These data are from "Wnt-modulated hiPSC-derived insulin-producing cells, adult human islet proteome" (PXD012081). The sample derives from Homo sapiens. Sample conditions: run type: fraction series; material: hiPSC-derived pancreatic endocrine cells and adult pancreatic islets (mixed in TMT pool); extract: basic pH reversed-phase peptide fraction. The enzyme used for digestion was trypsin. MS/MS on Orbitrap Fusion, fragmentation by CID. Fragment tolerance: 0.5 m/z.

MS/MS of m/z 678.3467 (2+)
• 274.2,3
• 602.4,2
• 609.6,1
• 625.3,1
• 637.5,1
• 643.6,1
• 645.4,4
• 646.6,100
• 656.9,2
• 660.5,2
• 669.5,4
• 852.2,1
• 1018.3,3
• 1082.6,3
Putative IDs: {"(tmt)-GMM(ox)STVTEVR": 0.35, "(tmt)-GM(ox)MSTVTEVR": 0.25}
Same sequence; the site is what is uncertain.
Neutral mass: 1354.679 Da
Peaks accounted for for the first candidate:
• 274.2,3 [y2]
• 602.4,2 [?]
• 609.6,1 [?]
• 625.3,1 [?]
• 637.5,1 [?]
• 643.6,1 [?]
• 645.4,4 [?]
• 646.6,100 [?]
• 656.9,2 [?]
• 660.5,2 [?]
• 669.5,4 [prec-H2O^2+]
• 852.2,1 [?]
• 1018.3,3 [?]
• 1082.6,3 [b8]